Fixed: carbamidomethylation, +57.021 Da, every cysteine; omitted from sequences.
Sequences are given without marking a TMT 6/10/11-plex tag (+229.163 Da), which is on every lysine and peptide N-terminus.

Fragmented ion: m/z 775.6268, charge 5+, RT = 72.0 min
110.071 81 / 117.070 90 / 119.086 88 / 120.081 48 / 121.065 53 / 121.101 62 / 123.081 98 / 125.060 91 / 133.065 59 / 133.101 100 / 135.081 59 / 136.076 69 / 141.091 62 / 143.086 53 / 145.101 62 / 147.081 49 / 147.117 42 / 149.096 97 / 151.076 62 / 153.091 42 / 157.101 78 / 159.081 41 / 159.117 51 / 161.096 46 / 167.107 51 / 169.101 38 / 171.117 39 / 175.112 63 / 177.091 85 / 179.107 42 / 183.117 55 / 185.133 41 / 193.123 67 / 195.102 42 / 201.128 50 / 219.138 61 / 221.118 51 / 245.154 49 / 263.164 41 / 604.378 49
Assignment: KGLSSYLHTYQYSNTVYLDLWEHLQK
ID confidence: 60%
Next best: SARPRLEEVPGGQGRPEAGRPASEAADGKEALR as its M+1 isotope (10%)
The fragments do not clearly separate these candidates.
Assignments for the first candidate:
mz,ion
110.07,immonium H
136.08,immonium Y
604.38,b7^2

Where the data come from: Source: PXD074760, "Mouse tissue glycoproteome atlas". The sample material stems from Mus musculus. This study builds a tissue-resolved N-glycoproteome and proteome atlas of adult male and female C57BL/6N mice across 19 tissues to find sex-linked glycosylation differences. For each tissue, digests from five male and five female mice plus a pooled reference were TMT11plex-labelled, then analysed as HILIC-enriched glycopeptide and unenriched peptide fractions. Conditions of this sample: strain: C57BL/6N; material: small intestine; extract: glycopeptide enriched (ZIC-HILIC); sex: 5 male and 5 female mice plus pooled reference in one TMT set. enzyme=trypsin. MS2 spectra: HCD, acquired on Orbitrap Exploris 240.